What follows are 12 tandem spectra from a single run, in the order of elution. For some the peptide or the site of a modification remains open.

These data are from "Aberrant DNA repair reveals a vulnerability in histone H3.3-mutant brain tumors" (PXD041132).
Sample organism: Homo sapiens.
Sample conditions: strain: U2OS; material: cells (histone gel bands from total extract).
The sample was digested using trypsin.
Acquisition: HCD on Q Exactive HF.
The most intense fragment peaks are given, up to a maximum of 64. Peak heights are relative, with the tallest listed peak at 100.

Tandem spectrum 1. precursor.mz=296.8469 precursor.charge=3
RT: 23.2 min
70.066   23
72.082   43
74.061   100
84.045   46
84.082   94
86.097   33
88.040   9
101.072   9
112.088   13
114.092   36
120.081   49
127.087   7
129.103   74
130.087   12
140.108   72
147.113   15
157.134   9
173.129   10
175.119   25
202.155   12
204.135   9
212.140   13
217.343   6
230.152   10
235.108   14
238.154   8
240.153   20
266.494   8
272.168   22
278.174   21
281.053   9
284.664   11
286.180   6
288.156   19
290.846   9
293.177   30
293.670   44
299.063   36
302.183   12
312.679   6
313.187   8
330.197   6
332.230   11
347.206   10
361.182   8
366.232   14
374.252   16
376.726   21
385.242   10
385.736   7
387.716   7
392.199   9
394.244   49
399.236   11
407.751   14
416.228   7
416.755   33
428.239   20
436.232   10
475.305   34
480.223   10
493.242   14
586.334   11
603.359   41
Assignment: TK(+56.03)QTARK - 0.90
Neutral mass: 887.519 Da
Fragment annotation:
y(1)++ 74.061
imm Q-NH3 84.045
imm K-NH3 84.082
imm Q 101.072
imm R-NH3 112.088
y(1)-H2O 129.103
y(1)-NH3 130.087
y(1) 147.113
y(4)++ 238.154
b(2) 286.180
prec-H2O+++ 290.846
y(5)-H2O++ 293.177
y(5)-NH3++ 293.670
y(5)++ 302.183
y(3) 374.252
y(6)-H2O++ 385.242
y(6)-NH3++ 385.736
y(6)++ 394.244
y(4) 475.305
y(5)-NH3 586.334
y(5) 603.359

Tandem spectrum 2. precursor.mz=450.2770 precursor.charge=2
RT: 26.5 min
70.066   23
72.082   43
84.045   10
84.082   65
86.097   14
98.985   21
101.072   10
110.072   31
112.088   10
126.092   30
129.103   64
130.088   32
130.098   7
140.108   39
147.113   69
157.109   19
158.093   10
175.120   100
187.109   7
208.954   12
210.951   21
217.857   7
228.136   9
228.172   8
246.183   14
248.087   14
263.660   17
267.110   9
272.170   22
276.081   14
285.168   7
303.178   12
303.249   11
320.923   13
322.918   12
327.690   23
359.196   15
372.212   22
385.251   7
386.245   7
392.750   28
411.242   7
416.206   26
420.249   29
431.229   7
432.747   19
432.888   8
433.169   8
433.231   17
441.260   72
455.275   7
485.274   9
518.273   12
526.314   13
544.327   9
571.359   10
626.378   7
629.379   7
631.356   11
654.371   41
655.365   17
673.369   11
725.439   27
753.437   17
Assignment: GRGK(+56.03)AQVK - 0.90
Protein: Ribosomal L1 domain-containing protein 1 (RSL1D1, O76021); Neutral mass: 898.539 Da
Fragment annotation:
imm V 72.082
imm Q-NH3 84.045
imm K-NH3 84.082
imm Q 101.072
imm R-NH3 112.088
y(1)-H2O 129.103
y(1)-NH3 130.088
y(1) 147.113
y(2)-H2O 228.172
y(2) 246.183
b(5)++ 263.660
b(6)++ 327.690
b(4) 455.275
b(5) 526.314
a(6) 626.378
b(6) 654.371
b(7) 753.437

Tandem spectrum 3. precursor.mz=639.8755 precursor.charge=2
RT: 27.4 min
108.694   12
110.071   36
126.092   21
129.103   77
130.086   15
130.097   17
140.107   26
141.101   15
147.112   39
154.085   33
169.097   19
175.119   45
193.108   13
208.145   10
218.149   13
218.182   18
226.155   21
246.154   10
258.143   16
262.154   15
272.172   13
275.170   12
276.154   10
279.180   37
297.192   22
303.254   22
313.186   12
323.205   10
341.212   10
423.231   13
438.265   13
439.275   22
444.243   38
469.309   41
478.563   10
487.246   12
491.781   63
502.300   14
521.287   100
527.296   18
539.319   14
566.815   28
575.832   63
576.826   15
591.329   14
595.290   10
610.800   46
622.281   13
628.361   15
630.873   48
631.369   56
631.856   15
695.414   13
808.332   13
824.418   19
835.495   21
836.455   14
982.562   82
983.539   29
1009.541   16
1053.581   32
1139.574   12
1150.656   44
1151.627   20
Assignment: KPAPEKK(+56.03)PAEK - 0.90
Protein: Large ribosomal subunit protein uL4 (RPL4, P36578); Neutral mass: 1277.736 Da
Fragment annotation:
y(1)-H2O 129.103
y(1)-NH3 130.086
int(PA-CO) 141.101
y(1) 147.112
int(PA) 169.097
b(2)-H2O 208.145
b(2) 226.155
y(2)-H2O 258.143
y(2) 276.154
b(3)-H2O 279.180
b(3) 297.192
y(4) 444.243
y(8)++ 491.781
b(9)++ 502.300
y(9)++ 527.296
int(PEKK(+56.03)) 539.319
b(10)++ 566.815
y(10)++ 575.832
y(5) 628.361
prec-H2O++ 630.873
prec-NH3++ 631.369
b(7) 835.495
y(8) 982.562
y(9) 1053.581
y(10) 1150.656

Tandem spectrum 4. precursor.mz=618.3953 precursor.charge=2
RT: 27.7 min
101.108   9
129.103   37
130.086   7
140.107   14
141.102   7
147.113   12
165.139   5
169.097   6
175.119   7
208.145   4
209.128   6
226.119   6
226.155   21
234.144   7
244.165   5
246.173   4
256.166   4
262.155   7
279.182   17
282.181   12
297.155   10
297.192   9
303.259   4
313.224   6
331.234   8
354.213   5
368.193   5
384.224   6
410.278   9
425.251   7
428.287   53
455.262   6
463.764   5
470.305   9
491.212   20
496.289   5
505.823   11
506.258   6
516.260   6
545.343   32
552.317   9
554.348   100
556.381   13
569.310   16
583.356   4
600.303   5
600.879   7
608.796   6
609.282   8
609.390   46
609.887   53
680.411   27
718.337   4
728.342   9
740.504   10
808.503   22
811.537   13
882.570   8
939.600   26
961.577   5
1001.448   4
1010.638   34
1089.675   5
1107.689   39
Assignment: KPAGAAK(+56.03)KPK(+56.03)K - 0.90
Neutral mass: 1234.776 Da
Fragment annotation:
a(1) 101.108
y(1)-H2O 129.103
y(1)-NH3 130.086
int(PA-CO) 141.102
y(1) 147.113
int(PA) 169.097
b(2)-H2O 208.145
b(2)-NH3 209.128
int(PAG) 226.119
b(2) 226.155
int(AK(+56.03)) 256.166
b(3)-H2O 279.182
int(PK(+56.03)) 282.181
int(PAGA) 297.155
b(3) 297.192
y(2)-H2O 313.224
y(2) 331.234
b(4) 354.213
int(PAGAA) 368.193
int(GAAK(+56.03)) 384.224
y(3)-H2O 410.278
b(5) 425.251
y(3) 428.287
y(8)++ 470.305
b(6) 496.289
y(9)++ 505.823
b(10)++ 545.343
int(PAGAAK(+56.03)) 552.317
y(10)++ 554.348
y(4) 556.381
prec-H2O++ 609.390
prec-NH3++ 609.887
b(7) 680.411
y(5) 740.504
b(8) 808.503
y(6) 811.537
y(7) 882.570
y(8) 939.600
y(9) 1010.638
b(10) 1089.675
y(10) 1107.689

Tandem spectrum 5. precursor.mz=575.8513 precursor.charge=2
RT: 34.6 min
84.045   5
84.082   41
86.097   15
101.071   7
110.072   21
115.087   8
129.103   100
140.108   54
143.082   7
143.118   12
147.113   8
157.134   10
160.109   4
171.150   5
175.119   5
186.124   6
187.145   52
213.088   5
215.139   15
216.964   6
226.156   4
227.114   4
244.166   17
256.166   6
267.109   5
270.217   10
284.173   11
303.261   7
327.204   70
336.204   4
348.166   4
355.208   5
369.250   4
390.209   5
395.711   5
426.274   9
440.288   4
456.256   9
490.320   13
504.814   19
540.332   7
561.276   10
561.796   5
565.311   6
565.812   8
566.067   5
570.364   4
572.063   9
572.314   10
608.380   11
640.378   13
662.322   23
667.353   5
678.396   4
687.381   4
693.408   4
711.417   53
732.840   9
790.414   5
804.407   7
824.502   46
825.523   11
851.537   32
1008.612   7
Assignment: AAK(+56.03)IAK(+56.03)TAHK - 0.90
Protein: Fumarate hydratase, mitochondrial (FH, P07954); Neutral mass: 1149.688 Da
Fragment annotation:
imm K-NH3 84.082
imm L/I 86.097
imm H 110.072
a(2) 115.087
y(1)-H2O 129.103
b(2) 143.082
y(1) 147.113
b(5)++ 256.166
y(2) 284.173
b(3) 327.204
y(3) 355.208
int(AK(+56.03)I) 369.250
b(4) 440.288
y(4) 456.256
y(8)++ 504.814
y(9)++ 540.332
y(5) 640.378
y(6)-H2O 693.408
y(6) 711.417
y(7) 824.502
y(8) 1008.612

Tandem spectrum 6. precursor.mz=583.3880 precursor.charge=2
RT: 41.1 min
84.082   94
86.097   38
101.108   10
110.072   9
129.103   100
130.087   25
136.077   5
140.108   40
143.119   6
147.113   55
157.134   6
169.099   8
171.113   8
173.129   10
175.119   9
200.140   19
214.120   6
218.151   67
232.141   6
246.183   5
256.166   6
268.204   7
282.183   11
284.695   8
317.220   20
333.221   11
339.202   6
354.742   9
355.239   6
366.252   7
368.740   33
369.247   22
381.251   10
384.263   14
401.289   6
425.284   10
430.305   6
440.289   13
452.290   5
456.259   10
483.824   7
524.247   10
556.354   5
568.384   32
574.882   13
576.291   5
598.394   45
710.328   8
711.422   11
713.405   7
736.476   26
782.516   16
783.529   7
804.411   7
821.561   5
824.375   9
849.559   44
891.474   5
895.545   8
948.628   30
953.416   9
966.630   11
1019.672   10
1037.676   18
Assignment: KAK(+56.03)K(+56.03)PALVAK - 0.90
Neutral mass: 1164.761 Da
Fragment annotation:
imm K-NH3 84.082
imm L/I 86.097
a(1) 101.108
y(1)-H2O 129.103
y(1)-NH3 130.087
int(VA-CO) 143.119
y(1) 147.113
int(PA) 169.099
int(VA) 171.113
b(2) 200.140
y(2) 218.151
int(AK(+56.03)) 256.166
int(K(+56.03)P) 282.183
y(3) 317.220
b(5)++ 333.221
b(3)-H2O 366.252
b(6)++ 368.740
int(PALV) 381.251
b(3) 384.263
b(7)++ 425.284
y(4) 430.305
int(AK(+56.03)K(+56.03)) 440.289
int(PALVA) 452.290
y(8)++ 483.824
b(4) 568.384
y(6) 598.394
b(6) 736.476
y(7) 782.516
a(7) 821.561
b(7) 849.559
b(8) 948.628
y(8) 966.630
b(9) 1019.672
y(9) 1037.676

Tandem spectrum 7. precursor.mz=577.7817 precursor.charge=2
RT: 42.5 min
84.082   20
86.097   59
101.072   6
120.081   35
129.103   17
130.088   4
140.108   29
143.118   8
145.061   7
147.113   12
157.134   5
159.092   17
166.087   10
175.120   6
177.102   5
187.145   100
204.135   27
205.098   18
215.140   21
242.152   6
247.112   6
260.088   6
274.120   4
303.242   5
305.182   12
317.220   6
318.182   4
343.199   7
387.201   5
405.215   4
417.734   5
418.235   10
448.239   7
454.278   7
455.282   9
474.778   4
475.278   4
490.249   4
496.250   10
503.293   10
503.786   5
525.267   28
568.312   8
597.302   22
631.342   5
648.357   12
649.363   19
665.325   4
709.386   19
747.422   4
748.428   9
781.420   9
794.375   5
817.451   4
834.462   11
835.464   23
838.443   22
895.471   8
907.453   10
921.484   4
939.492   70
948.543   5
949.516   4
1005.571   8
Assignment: SGDWK(+56.03)GYTGK - 0.90
Protein: Glucose-6-phosphate isomerase (GPI, P06744); Neutral mass: 1153.549 Da
Fragment annotation:
imm K-NH3 84.082
y(1)-H2O 129.103
y(1)-NH3 130.088
b(2) 145.061
y(1) 147.113
imm W 159.092
y(2) 204.135
b(3) 260.088
y(3) 305.182
y(7)++ 448.239
y(5) 525.267
y(6) 709.386
y(7) 895.471

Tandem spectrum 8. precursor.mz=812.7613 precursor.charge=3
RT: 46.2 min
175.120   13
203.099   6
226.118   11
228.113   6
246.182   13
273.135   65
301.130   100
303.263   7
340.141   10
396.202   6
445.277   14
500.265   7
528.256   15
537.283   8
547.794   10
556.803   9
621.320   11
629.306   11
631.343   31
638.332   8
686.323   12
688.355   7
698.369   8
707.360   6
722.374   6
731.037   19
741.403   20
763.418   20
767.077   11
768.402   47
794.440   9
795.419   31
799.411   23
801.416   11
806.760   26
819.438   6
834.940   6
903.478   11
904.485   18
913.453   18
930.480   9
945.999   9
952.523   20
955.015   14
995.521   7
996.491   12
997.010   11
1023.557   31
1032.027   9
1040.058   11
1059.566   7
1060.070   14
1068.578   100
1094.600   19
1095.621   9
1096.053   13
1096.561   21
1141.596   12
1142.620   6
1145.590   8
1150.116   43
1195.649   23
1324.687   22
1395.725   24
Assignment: HYGGLTGLNKAETAAK(+56.03)HGEAQVK - 0.90
Neutral mass: 2435.262 Da
Fragment annotation:
y(2) 246.182
a(2) 273.135
b(2) 301.130
b(3)-H2O 340.141
y(4) 445.277
a(5) 500.265
b(5) 528.256
y(10)++ 547.794
b(11)++ 556.803
b(12)++ 621.320
b(6) 629.306
y(6) 631.343
b(7) 686.323
y(13)++ 698.369
b(14)++ 707.360
y(22)+++ 767.077
y(7) 768.402
b(8) 799.411
prec-H2O+++ 806.760
y(15)++ 819.438
b(16)++ 834.940
b(17)++ 903.478
y(17)++ 904.485
b(9) 913.453
y(18)-H2O++ 945.999
y(8) 952.523
y(18)++ 955.015
b(19)++ 996.491
y(9) 1023.557
b(20)++ 1032.027
y(20)++ 1040.058
y(21)-H2O++ 1059.566
y(21)-NH3++ 1060.070
y(21)++ 1068.578
y(10) 1094.600
b(21)++ 1096.053
b(21)++ isotope 1096.561
y(22)-NH3++ 1141.596
b(22)++ 1145.590
y(22)++ 1150.116
y(11) 1195.649
y(12) 1324.687
y(13) 1395.725

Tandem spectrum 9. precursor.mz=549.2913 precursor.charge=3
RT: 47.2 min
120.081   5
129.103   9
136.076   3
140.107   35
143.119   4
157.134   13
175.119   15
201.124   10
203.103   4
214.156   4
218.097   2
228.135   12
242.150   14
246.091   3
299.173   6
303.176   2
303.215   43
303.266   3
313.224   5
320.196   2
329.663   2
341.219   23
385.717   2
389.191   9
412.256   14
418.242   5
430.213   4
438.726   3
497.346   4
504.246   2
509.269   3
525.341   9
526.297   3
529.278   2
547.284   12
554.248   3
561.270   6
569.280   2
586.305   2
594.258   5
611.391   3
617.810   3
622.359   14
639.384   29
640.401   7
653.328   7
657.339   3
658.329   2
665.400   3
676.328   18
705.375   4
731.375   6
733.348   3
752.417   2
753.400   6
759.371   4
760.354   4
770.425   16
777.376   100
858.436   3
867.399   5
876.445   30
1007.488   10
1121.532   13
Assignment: (+56.03)-KGVAINMVTEEDKR - 0.90
Protein: Eukaryotic initiation factor 4A-I (EIF4A1, P60842); Neutral mass: 1644.852 Da
Fragment annotation:
a(1) 157.134
y(1) 175.119
int(VT) 201.124
a(2) 214.156
int(NM-CO) 218.097
int(IN) 228.135
b(2) 242.150
int(NM) 246.091
int(AIN) 299.173
y(2) 303.215
a(3) 313.224
b(6)++ 320.196
y(5)-H2O++ 329.663
b(3) 341.219
b(7)++ 385.717
y(6)++ 389.191
b(4) 412.256
y(3) 418.242
y(7)-NH3++ 430.213
y(7)++ 438.726
a(5) 497.346
y(8)++ 504.246
b(5) 525.341
y(4)-H2O 529.278
y(4) 547.284
y(9)++ 561.270
a(6) 611.391
y(10)++ 617.810
b(6)-NH3 622.359
b(6) 639.384
y(11)++ 653.328
y(5) 676.328
y(13)++ 731.375
b(7)-H2O 752.417
b(7)-NH3 753.400
y(6)-H2O 759.371
y(6)-NH3 760.354
b(7) 770.425
y(6) 777.376
y(7)-H2O 858.436
y(7) 876.445
y(8) 1007.488
y(9) 1121.532

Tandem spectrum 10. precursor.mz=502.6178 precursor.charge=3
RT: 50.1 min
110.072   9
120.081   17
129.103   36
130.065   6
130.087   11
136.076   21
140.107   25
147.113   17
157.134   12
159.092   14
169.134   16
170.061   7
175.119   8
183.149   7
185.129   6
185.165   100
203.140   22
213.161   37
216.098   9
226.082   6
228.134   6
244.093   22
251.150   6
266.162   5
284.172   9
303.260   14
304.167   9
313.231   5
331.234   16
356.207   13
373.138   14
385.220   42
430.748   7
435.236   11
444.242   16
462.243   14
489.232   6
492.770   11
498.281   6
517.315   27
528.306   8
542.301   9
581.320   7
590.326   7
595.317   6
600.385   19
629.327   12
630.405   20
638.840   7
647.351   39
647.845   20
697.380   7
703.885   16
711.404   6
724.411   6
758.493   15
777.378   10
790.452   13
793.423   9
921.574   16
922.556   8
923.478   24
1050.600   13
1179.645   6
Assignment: VINEEYKIWK(+56.03)K - 0.90
Neutral mass: 1504.832 Da
Fragment annotation:
y(1)-H2O 129.103
y(1)-NH3 130.087
imm Y 136.076
y(1) 147.113
imm W 159.092
a(2) 185.165
b(2) 213.161
int(NE-CO) 216.098
int(NE-H2O) 226.082
int(IN) 228.134
int(NE) 244.093
y(2) 331.234
int(NEE) 373.138
y(3) 517.315
y(8)-H2O++ 581.320
y(8)++ 590.326
y(4) 630.405
y(9)-NH3++ 638.840
y(9)++ 647.351
y(10)++ 703.885
y(5) 758.493
y(6) 921.574
y(7) 1050.600
y(8) 1179.645

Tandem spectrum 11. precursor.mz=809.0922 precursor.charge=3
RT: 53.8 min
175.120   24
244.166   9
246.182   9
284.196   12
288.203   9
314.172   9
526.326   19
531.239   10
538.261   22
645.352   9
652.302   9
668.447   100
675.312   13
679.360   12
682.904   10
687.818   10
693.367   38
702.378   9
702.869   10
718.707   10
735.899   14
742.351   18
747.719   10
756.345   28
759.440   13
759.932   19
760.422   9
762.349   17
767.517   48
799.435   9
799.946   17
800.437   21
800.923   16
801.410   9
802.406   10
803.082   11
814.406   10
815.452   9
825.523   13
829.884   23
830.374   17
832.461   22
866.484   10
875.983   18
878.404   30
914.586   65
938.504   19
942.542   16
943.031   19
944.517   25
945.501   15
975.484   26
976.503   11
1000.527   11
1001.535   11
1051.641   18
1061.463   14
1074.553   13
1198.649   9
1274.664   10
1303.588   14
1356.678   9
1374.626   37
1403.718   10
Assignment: AISHEHSPSDLEAHFVPLVK(+56.03)R - 0.90
Protein: Serine/threonine-protein phosphatase 2A 65 kDa regulatory subunit A alpha isoform (PPP2R1A, P30153); Neutral mass: 2424.255 Da
Fragment annotation:
y(1) 175.120
a(3) 244.166
int(VK(+56.03)) 284.196
int(LEA) 314.172
y(8)++ 526.326
b(10)++ 531.239
b(5) 538.261
b(12)++ 652.302
y(5) 668.447
b(6) 675.312
y(11)++ 682.904
b(13)++ 687.818
y(18)+++ 718.707
y(19)+++ 747.719
b(14)++ 756.345
b(7) 762.349
y(6) 767.517
prec-H2O+++ 803.082
b(15)++ 829.884
y(14)++ 832.461
y(15)++ 875.983
y(7) 914.586
y(16)++ 944.517
b(18)-H2O++ 975.484
y(17)-NH3++ 1000.527
y(8) 1051.641
b(10) 1061.463
b(12) 1303.588
b(13) 1374.626

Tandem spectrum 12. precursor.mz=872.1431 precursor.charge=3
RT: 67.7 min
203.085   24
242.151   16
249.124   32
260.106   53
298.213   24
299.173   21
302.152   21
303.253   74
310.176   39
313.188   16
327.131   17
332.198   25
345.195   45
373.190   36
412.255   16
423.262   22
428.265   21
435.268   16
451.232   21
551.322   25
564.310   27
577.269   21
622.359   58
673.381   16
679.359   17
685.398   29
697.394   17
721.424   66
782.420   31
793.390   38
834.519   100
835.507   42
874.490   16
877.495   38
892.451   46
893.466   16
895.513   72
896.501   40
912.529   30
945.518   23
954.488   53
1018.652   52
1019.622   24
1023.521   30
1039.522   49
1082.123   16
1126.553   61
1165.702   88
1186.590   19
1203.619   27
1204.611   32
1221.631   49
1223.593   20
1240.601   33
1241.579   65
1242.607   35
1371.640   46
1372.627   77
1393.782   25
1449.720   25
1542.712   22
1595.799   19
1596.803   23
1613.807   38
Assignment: EFALK(+56.03)HLPNDPMFK(+56.03)LVAQLYK - 0.80; or other - 0.20
Neutral mass: 2613.407 Da
Fragment annotation:
a(2) 249.124
int(VAQ) 299.173
y(2) 310.176
int(AQL) 313.188
int(PND) 327.131
int(FAL) 332.198
int(LVAQ) 412.255
y(3) 423.262
y(4) 551.322
y(5) 622.359
int(PMFK(+56.03)L) 673.381
y(11)++ 697.394
y(6) 721.424
b(6) 782.420
y(7) 834.519
b(7)-H2O 877.495
b(7) 895.513
y(9) 1165.702
b(10)-H2O 1203.619
b(10)-NH3 1204.611
b(10) 1221.631
y(11) 1393.782
b(12) 1449.720
b(13) 1596.803